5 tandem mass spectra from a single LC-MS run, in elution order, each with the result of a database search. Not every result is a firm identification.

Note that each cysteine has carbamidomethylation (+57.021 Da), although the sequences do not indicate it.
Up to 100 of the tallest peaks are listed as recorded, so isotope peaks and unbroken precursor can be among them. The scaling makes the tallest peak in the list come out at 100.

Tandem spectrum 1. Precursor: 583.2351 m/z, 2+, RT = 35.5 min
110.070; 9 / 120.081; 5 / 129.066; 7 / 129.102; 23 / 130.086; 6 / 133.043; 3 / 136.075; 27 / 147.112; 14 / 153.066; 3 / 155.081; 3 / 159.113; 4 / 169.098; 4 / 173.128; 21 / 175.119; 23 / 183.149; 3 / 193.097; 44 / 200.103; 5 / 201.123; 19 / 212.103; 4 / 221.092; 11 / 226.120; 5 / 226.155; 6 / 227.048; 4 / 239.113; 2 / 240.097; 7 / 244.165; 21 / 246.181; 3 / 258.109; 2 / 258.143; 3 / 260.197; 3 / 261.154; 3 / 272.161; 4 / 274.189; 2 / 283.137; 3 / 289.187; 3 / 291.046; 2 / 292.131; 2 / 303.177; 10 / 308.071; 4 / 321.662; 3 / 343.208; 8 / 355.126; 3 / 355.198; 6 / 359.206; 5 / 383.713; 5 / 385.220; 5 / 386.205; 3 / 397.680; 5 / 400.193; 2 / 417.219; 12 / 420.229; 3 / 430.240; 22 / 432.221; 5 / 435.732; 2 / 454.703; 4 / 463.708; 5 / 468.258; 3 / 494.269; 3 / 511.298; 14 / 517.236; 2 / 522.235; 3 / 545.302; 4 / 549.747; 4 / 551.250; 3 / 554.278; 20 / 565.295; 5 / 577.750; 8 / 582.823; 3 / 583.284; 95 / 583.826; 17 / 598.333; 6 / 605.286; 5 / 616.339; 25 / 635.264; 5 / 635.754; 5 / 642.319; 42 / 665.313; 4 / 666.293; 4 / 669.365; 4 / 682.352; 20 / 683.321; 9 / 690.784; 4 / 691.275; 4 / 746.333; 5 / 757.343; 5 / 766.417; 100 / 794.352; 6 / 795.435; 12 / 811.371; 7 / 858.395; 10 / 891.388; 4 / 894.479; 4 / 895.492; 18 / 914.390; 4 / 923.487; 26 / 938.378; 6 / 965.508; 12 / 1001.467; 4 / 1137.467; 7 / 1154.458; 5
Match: CM(ox)TDPDAPSR
How sure: leaning
Also possible: none found
Fragment ions: y6 at 642.32; y1 at 175.12; y4 at 430.24; y8 at 858.40; y3 at 359.21; y7 at 757.34; b2 at 308.07; y6^2 at 321.66; a1 at 133.04

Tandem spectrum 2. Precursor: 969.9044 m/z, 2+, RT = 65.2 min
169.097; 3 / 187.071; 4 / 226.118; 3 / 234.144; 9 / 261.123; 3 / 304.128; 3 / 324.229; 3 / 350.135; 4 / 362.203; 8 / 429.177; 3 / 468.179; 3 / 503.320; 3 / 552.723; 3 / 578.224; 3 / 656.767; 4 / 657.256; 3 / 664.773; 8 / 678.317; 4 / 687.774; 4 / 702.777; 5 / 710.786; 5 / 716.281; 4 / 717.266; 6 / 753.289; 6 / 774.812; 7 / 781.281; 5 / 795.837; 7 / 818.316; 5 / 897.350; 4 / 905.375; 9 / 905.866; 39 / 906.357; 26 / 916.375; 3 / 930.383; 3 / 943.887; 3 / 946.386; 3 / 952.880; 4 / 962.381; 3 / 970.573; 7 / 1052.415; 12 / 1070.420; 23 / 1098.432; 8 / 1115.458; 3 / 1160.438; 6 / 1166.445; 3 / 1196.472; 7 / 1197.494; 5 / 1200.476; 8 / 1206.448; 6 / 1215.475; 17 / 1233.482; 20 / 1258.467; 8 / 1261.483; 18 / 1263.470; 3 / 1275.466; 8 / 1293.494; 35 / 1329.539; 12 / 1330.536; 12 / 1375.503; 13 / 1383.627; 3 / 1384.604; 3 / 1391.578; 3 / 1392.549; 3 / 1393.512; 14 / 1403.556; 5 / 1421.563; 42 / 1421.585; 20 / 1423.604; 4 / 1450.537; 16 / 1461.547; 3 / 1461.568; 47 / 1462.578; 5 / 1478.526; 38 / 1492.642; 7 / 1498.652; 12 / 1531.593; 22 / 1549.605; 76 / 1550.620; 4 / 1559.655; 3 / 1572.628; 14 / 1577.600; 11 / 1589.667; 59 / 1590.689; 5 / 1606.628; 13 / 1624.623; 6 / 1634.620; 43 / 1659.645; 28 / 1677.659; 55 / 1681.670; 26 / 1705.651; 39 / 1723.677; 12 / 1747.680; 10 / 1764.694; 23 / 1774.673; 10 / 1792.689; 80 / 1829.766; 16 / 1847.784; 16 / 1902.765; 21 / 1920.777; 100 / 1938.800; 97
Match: no peptide assigned

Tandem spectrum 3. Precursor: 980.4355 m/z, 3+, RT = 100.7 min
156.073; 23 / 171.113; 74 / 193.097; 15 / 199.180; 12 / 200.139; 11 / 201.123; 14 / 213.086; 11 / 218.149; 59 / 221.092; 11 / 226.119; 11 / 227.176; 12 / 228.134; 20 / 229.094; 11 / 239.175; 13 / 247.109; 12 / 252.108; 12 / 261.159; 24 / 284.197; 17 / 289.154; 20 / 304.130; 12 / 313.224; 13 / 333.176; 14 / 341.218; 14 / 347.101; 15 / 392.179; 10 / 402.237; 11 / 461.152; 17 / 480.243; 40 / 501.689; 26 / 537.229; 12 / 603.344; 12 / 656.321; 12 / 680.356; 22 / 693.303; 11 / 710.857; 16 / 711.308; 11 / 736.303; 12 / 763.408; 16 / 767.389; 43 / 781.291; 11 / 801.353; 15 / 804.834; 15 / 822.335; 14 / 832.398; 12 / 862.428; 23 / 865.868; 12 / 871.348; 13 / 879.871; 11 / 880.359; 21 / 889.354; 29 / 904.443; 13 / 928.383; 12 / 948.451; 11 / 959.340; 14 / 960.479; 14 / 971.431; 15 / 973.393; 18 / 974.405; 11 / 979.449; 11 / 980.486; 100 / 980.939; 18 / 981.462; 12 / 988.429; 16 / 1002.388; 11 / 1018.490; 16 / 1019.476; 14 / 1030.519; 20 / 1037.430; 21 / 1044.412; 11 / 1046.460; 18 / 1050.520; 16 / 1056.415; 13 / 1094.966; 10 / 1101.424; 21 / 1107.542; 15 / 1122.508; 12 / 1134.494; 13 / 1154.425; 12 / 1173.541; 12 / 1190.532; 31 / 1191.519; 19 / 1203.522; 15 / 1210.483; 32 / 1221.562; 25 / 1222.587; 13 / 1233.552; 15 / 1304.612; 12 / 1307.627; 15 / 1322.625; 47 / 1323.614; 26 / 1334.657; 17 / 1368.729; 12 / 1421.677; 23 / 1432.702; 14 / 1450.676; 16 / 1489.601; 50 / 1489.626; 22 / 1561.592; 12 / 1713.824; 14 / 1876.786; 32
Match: GILGYTEDDVVSSDFIGDNHSSIFDAK with a calcium ion in place of two protons (+37.947 Da); the site is not settled
How sure: fairly confident
Also possible: none found
Fragment ions: b2 at 171.11; y2 at 218.15; b14 at 1489.60; y7 at 767.39; y4 at 480.24; y17 at 1876.79; y11 at 1190.53; y16^2 at 889.35; y6 at 680.36; y19-17^2 at 1037.43; y16-18^2 at 880.36; internal TEDD at 461.15; b3 at 284.20; y9 at 1018.49; y13 at 1450.68; y18^2 at 988.43; y3 at 333.18; y2-17 at 201.12; b4 at 341.22; y13-18 at 1432.70; a4 at 313.22; y8 at 904.44; y2-18 at 200.14; y20-17^2 at 1094.97

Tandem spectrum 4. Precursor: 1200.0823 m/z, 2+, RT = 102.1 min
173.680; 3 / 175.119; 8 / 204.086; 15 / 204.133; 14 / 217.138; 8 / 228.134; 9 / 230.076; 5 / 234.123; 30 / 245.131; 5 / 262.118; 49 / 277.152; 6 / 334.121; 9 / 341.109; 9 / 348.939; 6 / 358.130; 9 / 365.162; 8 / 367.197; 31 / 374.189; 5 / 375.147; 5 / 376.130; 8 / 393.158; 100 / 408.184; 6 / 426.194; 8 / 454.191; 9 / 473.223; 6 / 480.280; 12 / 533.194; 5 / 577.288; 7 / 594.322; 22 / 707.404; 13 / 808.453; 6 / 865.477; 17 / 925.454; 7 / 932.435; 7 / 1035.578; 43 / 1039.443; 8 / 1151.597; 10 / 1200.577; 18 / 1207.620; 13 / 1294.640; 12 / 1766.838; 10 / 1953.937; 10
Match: NFMIQGGDIESGN(deam)GLGTLNIYGK
How sure: fairly confident
Also possible: none found
Fragment ions: b3 at 393.16; b2 at 262.12; y10 at 1035.58; y3 at 367.20; a2 at 234.12; y5 at 594.32; y8 at 865.48; y2 at 204.13; y12 at 1207.62; y6 at 707.40; y4 at 480.28; internal LN at 228.13; b3-17 at 376.13; internal MI-28 at 217.14; a3 at 365.16; internal IY at 277.15; y7 at 808.45; b3-18 at 375.15; internal MI at 245.13; internal GGD at 230.08

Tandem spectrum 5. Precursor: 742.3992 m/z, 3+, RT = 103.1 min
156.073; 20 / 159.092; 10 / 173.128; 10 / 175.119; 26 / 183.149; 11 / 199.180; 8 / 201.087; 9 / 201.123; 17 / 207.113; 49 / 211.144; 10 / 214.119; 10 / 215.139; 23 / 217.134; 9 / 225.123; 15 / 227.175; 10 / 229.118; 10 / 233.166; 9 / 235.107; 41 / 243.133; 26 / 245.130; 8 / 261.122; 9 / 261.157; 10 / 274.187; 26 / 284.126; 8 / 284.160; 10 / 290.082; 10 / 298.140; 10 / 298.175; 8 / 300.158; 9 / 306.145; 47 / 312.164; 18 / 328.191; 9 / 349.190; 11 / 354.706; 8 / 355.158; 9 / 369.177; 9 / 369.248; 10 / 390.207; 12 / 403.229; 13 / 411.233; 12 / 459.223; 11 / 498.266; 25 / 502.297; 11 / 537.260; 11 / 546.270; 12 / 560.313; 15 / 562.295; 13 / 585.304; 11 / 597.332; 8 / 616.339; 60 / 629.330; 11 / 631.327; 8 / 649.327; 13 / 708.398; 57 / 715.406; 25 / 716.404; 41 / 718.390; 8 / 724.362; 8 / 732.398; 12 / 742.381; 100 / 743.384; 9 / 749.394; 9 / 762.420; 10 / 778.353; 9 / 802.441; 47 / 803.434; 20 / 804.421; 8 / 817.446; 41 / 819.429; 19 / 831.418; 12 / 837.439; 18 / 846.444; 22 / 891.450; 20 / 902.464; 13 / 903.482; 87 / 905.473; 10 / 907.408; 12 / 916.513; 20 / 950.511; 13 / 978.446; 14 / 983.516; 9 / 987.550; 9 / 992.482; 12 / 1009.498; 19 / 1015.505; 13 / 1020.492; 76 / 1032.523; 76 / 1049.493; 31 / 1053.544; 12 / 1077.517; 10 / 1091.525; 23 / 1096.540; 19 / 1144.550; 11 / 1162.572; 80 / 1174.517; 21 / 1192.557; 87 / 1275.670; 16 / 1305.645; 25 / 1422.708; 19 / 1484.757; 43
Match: LPDHVSLEEAALLEPLSVGVH
How sure: confident
Also possible: none found
Fragment ions: b11 at 1162.57; b9 at 1020.49; y7 at 708.40; y5 at 498.27; b10 at 1091.53; b8 at 891.45; y1 at 156.07; y8-18 at 819.43; y8 at 837.44; y3 at 312.16; b12 at 1275.67; y18^2 at 950.51; b6 at 649.33; b5 at 562.30; y14^2 at 732.40; b10^2 at 546.27; y4 at 411.23; a2 at 183.15; b10-18^2 at 537.26; b12-18^2 at 629.33; b11-18 at 1144.55; b2 at 211.14; b7 at 762.42; internal AALL at 369.25; a3 at 298.18; b6-18 at 631.33; y7^2 at 354.71

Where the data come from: Proteolysis: trypsin. The spectra were recorded on Orbitrap Fusion Lumos.